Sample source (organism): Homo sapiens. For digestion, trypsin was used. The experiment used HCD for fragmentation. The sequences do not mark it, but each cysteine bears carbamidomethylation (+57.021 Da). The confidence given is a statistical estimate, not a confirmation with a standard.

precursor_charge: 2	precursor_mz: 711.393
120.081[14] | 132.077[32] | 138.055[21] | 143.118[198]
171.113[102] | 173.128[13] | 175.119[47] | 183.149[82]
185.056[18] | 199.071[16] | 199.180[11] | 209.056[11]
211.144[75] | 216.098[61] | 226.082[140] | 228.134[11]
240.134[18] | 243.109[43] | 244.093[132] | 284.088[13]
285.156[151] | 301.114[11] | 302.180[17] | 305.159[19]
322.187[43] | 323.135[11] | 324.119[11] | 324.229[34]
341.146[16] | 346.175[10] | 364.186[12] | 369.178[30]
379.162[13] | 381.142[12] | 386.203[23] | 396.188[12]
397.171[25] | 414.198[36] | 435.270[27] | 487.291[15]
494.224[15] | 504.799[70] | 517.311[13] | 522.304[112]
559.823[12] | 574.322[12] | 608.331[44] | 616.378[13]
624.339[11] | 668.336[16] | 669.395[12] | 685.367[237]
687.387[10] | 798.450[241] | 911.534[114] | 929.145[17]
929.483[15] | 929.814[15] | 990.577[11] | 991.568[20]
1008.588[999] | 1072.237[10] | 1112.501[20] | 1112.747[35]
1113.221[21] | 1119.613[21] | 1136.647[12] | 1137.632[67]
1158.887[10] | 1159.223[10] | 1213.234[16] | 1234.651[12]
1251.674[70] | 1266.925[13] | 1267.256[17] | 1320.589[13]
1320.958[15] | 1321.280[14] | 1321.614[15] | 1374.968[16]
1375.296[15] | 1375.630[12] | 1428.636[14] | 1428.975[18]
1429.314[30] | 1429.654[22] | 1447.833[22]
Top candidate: GINQ[+0.9840]PIIYSIFR [0.98]
Theoretical neutral mass: 1420.7715 Da | Matched intensity: 77% | Bond coverage: 10 of 11 | From protein: Cadherin-related family member 5 (CDHR5, Q9HBB8) | Precursor neutral mass: 1420.771 Da | Residues whose order the peaks leave open: G1-I2
Peak assignments:
y(8)	1008.588
y(6)	798.450
y(5)	685.367
a(2)	143.118
b(3)	285.156
internal NQ[+0.9840]	244.093
y(7)	911.534
y(4)	522.304
b(2)	171.113
internal PI-CO	183.149
internal PI	211.144
y(10)	1251.674
y(8) 2+	504.799
y(9)	1137.632
internal NQ[+0.9840]-CO	216.098
y(1)	175.119
y(2)	322.187
b(4)	414.198
internal PII	324.229
y(3)	435.270
b(4)-NH3	397.171
a(4)	386.203
y(9)-H2O	1119.613
y(8)-NH3	991.568
y(2)-NH3	305.159
y(5)-NH3	668.336
internal NQ[+0.9840]P	341.146
internal PIIY	487.291
b(5)-NH3	494.224
immonium F	120.081
y(10)-NH3	1234.651
b(4)-H2O	396.188
internal PIIYS	574.322
internal IYS	364.186
y(8)-H2O	990.577
b(6)	624.339
internal IN	228.134
internal IYS-H2O	346.175